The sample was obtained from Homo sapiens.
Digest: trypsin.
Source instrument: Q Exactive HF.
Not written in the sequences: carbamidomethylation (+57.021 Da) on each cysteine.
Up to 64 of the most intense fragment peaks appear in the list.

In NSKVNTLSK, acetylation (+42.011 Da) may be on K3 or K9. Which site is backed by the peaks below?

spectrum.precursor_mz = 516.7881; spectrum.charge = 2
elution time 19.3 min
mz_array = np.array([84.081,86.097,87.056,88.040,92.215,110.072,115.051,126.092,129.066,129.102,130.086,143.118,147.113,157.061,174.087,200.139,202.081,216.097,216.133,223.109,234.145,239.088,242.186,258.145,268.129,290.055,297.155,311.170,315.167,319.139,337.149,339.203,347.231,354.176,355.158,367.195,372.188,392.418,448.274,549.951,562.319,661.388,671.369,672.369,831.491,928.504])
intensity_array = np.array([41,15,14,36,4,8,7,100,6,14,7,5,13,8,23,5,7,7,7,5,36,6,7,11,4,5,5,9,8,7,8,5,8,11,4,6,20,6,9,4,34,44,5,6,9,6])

The site is K3, and the peptide is written NSK[Acetyl]VNTLSK. A modification at K3 accounts for y2 at 234.145, y5 at 562.319 and y6 at 661.388, whereas one at K9 does not.

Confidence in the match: near certain
Peak assignments:
84.081: imm K-17
86.097: imm L/I
87.056: a1
126.092: imm K(ac)-17
129.102: y1-18
130.086: y1-17
143.118: imm K(ac)
147.113: y1
174.087: a2
202.081: b2
216.097: int. NT
216.133: y2-18
234.145: y2
258.145: int. SK[Acetyl]
297.155: int. VNT-18
315.167: int. VNT
347.231: y3
354.176: b3-18
355.158: b3-17
372.188: b3
448.274: y4
562.319: y5
661.388: y6
831.491: y7